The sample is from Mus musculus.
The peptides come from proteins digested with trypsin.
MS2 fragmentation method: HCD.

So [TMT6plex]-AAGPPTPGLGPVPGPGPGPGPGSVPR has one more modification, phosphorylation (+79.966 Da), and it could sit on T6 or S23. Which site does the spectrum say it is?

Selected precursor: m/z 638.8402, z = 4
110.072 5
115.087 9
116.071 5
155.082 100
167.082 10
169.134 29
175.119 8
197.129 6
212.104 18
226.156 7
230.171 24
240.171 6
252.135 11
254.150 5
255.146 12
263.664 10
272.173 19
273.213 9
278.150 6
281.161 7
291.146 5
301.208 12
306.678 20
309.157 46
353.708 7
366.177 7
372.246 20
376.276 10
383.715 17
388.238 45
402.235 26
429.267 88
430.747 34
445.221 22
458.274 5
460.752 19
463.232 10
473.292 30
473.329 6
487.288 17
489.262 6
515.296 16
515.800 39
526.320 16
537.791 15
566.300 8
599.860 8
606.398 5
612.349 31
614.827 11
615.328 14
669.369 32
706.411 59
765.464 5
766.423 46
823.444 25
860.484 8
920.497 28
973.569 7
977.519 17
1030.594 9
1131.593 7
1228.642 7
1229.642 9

The modification must be on T6, not on S23, to fit y6 at 612.349, y7 at 669.369 and y8 at 766.423. The modification is assigned to T6: [TMT6plex]-AAGPPT[Phospho]PGLGPVPGPGPGPGPGSVPR.

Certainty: almost certain
Peak labels: 175.119: y1 | 272.173: y2 | 458.274: y4 | 515.296: y5 | 612.349: y6 | 306.678: y6++ | 669.369: y7 | 766.423: y8 | 383.715: y8++ | 823.444: y9 | 920.497: y10 | 460.752: y10++ | 977.519: y11 | 489.262: y11++ | 537.791: y12++ | 1131.593: y13 | 566.300: y13++ | 1228.642: y14 | 614.827: y14++ | 301.208: b1 | 372.246: b2 | 429.267: b3 | 526.320: b4 | 255.146: y2-NH3 | 706.411: b6-H3PO4 | 860.484: b8-H3PO4 | 973.569: b9-H3PO4 | 1030.594: b10-H3PO4 | 273.213: a1 | 155.082: internal-GP | 169.134: internal-PV-CO | 197.129: internal-PV | 212.104: internal-GPG | 252.135: internal-GPP | 254.150: internal-GPV | 309.157: internal-PGPG | 463.232: internal-PGPGPG | 230.171: whole tag | 615.328: y14++ 13C | 1229.642: y14 13C